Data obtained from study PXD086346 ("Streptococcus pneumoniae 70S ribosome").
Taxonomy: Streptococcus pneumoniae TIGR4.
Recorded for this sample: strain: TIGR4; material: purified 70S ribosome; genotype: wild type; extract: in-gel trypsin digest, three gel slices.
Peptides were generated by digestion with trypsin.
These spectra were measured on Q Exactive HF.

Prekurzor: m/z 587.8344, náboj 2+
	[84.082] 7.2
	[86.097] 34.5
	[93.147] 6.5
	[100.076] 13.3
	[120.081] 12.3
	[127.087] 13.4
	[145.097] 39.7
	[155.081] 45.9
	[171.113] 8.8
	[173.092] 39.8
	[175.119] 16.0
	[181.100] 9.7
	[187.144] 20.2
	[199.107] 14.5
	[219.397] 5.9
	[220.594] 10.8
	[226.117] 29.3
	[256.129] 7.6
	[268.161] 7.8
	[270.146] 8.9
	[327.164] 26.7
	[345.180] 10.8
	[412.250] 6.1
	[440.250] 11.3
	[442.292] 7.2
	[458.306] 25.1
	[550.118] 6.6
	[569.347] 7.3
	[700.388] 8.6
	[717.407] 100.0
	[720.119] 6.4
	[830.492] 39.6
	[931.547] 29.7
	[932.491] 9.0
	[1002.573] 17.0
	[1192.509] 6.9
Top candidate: ATATIMQGLLR (prob. 0.99)
Modifications: none | Theoretical neutral mass: 1173.6540 Da | Mass error: +0.2 ppm | Intensity explained: 73% | Cleavages seen: 6 of 10 | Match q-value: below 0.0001 | From protein: Penicillin-binding protein 1B (pbp1B, A0A0H2URX1) | Location: 611-621 | Species: Streptococcus pneumoniae
What each peak is: y1 175.119 | y4 458.306 | y6 717.407 | y7 830.492 | y8 931.547 | y9 1002.573 | b2 173.092 | b4 345.180 | y5-NH3 569.347 | y6-NH3 700.388 | b2-H2O 155.081 | b3-H2O 226.117 | b4-H2O 327.164 | b5-H2O 440.250 | a2 145.097 | internal-GL 171.113 | immonium L/I 86.097